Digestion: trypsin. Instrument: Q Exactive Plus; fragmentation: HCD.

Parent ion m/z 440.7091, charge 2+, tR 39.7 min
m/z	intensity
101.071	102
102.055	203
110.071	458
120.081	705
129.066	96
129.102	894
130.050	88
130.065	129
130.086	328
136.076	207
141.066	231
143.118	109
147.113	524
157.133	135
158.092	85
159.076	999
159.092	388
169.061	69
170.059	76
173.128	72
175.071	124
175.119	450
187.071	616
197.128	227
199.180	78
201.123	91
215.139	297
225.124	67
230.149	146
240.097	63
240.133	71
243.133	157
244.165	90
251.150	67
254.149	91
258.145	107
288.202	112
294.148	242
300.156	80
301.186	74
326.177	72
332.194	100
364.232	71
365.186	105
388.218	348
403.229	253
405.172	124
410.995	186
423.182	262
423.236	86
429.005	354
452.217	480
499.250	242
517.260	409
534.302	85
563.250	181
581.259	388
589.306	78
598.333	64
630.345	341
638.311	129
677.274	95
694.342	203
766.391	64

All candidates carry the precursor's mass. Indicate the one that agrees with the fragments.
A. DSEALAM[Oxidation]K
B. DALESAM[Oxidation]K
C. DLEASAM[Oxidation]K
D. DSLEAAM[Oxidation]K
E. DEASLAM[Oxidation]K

B (DALESAM[Oxidation]K). The b and y ion matches total 3 for A, 8 for B, 4 for C, 3 for D and 3 for E.

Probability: 99%
Fragment matches:
m/z 102.055: imm. E
m/z 129.102: y1-H2O
m/z 130.086: y1-NH3
m/z 147.113: y1
m/z 159.076: a2
m/z 169.061: b2-H2O
m/z 187.071: b2
m/z 230.149: y2-CH4SO
m/z 294.148: y2
m/z 300.156: b3
m/z 301.186: y3-CH4SO
m/z 365.186: y3
m/z 388.218: y4-CH4SO
m/z 452.217: y4
m/z 517.260: y5-CH4SO
m/z 563.250: y5-H2O
m/z 581.259: y5
m/z 630.345: y6-CH4SO
m/z 694.342: y6